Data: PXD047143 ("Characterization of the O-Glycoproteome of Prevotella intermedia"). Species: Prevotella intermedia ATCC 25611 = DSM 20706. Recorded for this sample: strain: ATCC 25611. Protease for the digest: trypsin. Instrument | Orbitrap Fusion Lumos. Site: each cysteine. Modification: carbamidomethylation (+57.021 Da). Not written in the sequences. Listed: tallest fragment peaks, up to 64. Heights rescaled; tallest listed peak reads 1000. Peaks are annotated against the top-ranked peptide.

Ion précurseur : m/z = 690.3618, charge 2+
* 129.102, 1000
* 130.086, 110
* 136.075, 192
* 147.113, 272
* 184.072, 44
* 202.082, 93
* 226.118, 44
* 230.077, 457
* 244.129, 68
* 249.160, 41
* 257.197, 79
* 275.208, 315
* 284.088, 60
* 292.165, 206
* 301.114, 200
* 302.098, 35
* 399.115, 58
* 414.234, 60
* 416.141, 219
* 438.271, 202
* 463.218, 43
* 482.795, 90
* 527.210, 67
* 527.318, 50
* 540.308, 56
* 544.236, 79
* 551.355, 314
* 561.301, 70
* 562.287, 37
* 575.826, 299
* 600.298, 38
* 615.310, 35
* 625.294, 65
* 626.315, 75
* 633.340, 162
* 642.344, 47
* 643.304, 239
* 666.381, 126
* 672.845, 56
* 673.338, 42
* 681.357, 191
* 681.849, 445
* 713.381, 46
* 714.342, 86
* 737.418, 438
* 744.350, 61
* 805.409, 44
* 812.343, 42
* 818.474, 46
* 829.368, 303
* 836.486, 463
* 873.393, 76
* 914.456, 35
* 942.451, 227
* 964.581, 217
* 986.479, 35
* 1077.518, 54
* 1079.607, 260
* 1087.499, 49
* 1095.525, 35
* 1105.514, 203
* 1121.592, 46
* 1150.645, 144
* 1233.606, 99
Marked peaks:
129.102 y1-18
130.086 y1-17
136.075 imm(Y)
147.113 y1
202.082 a2
230.077 b2
244.129 internal DK
257.197 y2-18
275.208 y2
284.088 b3-17
292.165 internal YK
301.114 b3
302.098 internal DAD
399.115 b4-17
414.234 internal ADKV
416.141 b4
438.271 y3
463.218 b9-17(2+)
482.795 y8(2+)
527.210 b5-17
540.308 y9(2+)
544.236 b5
551.355 y4
575.826 y10(2+)
615.310 a6
625.294 b6-18
633.340 y11(2+)
643.304 b6
666.381 y5
681.357 precursor-18(2+)
681.849 precursor-17(2+)
714.342 b7
737.418 y6
812.343 b8-17
818.474 y7-18
829.368 b8
836.486 y7
914.456 a9
942.451 b9
964.581 y8
1077.518 a10
1079.607 y9
1087.499 b10-18
1105.514 b10
1150.645 y10
1233.606 b11
Top candidate: NDADKVADIYKK (confidence 99%)
Mods: none | Calculated mass: 1378.7092 Da | Error: -0.1 ppm | Explained intensity: 91% | Cleavages seen: 11 of 11 | Neutral mass: 1378.709 Da | Residues whose order the peaks leave open: none